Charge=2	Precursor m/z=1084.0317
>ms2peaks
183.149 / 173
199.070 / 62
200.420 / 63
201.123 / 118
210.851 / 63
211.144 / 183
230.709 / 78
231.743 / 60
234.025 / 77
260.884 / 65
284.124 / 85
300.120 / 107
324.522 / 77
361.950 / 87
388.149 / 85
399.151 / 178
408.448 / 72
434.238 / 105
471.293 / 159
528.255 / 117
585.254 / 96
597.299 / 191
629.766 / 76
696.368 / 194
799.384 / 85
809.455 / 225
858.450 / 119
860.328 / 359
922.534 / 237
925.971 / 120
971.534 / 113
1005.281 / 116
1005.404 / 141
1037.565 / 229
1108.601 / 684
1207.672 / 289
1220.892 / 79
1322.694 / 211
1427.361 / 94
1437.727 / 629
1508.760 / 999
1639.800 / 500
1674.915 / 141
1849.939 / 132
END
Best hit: DTTPLMADDVADLIVYATSR
Match confidence: 99%
Competing matches: nothing close
Modifications: none | Elemental formula: C93H151N23O34S | Monoisotopic mass: 2166.0515 Da | Mass error: -1.2 ppm | Matched intensity: 64% | Backbone bonds with an ion: 13 of 19 | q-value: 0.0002 | Protein match: NADP-dependent 3-hydroxy acid dehydrogenase (YMR226C, Q05016)
Labelled peaks:
y14: 1508.760
y10: 1108.601
y13: 1437.727
y15: 1639.800
y11: 1207.672
y8: 922.534
y9: 1037.565
y7: 809.455
y12: 1322.694
y6: 696.368
y5: 597.299
internal PL: 211.144
internal PL-CO: 183.149
y17: 1849.939
b3-H2O: 300.120
y4: 434.238
b2-H2O: 199.070

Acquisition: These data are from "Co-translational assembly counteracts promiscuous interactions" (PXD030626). The biological material was derived from Saccharomyces cerevisiae. enzyme=trypsin. Source instrument: Orbitrap Fusion Lumos. Processing: isotope clusters collapsed and converted to charge 1; other peaks left as measured.